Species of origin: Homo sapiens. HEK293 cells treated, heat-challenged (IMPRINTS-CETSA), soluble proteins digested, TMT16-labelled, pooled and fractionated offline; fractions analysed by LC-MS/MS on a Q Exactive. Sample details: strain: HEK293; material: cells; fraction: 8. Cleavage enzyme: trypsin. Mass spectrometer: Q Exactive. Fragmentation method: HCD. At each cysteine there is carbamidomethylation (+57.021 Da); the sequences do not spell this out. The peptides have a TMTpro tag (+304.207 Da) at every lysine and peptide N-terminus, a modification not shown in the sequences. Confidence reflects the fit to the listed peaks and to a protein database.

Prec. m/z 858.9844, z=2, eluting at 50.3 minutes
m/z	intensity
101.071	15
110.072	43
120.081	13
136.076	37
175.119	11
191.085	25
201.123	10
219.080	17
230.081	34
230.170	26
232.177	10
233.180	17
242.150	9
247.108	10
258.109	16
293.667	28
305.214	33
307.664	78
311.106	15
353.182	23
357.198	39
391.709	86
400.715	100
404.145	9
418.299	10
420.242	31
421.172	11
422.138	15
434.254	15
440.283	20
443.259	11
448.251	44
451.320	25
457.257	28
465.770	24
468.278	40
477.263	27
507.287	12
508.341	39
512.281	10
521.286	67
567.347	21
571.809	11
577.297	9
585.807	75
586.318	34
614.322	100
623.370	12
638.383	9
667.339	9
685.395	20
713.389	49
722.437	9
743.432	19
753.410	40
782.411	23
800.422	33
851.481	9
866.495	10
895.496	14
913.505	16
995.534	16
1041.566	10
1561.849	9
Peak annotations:
  451.320 y_1
  508.341 y_2
  623.370 y_3
  722.437 y_4
  851.481 y_5
  468.278 b_1
  567.347 b_2
  638.383 b_3
  753.410 b_4
  866.495 b_5
  995.534 b_6
  440.283 a_1
  136.076 Imm-Y
  305.214 intact tag
Interpretation: YVADIEVDGK
Confidence in the match: 99%
Modified residues: only the fixed ones; Formula: C65[13C]14H127N13[15N]4O24; Calculated mass: 1715.9591 Da; Share of listed intensity explained: 19%; Backbone bonds with an ion: 9 of 9